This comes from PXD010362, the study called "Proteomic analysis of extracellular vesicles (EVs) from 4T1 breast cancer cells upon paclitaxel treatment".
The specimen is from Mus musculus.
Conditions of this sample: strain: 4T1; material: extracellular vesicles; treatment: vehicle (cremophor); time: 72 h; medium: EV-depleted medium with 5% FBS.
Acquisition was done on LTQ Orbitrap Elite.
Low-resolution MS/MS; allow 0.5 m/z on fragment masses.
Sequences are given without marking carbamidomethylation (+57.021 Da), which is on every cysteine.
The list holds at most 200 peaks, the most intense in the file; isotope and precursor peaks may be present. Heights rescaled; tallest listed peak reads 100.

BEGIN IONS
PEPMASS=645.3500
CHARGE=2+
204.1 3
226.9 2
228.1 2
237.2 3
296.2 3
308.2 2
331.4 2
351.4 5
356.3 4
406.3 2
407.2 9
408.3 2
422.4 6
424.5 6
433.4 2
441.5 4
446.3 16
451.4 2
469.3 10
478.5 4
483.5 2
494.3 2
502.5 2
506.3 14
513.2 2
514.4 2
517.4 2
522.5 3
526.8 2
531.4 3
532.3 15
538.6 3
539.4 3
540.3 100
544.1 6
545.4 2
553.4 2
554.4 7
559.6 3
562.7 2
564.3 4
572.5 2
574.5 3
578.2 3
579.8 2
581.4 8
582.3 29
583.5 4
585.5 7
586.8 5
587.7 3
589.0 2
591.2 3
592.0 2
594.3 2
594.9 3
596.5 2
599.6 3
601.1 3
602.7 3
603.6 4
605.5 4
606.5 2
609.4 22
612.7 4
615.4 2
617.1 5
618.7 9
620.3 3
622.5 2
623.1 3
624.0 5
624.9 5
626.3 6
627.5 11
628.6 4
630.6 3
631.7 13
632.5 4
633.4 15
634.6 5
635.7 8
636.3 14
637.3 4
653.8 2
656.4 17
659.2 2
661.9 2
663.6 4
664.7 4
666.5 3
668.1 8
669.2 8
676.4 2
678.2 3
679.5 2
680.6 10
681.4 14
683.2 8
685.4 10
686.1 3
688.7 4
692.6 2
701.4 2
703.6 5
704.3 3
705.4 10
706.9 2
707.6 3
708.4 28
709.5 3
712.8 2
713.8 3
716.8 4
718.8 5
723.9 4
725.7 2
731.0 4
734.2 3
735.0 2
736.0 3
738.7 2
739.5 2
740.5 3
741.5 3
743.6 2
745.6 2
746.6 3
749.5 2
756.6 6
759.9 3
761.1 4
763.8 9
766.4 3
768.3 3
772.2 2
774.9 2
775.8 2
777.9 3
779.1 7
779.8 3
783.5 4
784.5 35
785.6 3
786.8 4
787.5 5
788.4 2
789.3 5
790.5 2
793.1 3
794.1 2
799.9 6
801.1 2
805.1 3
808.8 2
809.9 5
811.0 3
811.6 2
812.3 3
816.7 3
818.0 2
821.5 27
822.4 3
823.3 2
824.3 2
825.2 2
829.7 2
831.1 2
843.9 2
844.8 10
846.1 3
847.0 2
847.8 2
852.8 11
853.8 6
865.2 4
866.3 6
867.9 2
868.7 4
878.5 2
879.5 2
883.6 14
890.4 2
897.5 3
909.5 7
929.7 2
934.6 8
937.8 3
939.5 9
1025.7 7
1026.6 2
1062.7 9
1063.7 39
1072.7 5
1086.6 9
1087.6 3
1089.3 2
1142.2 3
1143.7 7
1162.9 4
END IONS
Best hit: (-17.03)-QVPVVQAYAFGK
Certainty: 99%
Competing matches: none
Formula: C62H92N14O16; Monoisotopic mass: 1288.6816 Da; Intensity explained: 23%; Backbone bonds with an ion: 9 of 11; Species: Mus musculus; Measured neutral mass: 1288.685 Da; Stretches of unproven order: Q1-V2, Y8-A9
Annotated peaks: {"204.1": "y2", "656.4": "y6", "784.5": "y7", "883.6": "y8", "540.3": "y10++", "308.2": "b3", "407.2": "b4", "506.3": "b5", "705.4": "b7", "939.5": "b9", "1086.6": "b10", "1143.7": "b11", "636.3": "p-H2O++", "408.3": "b4 M+1", "785.6": "y7 M+1", "1087.6": "b10 M+1"}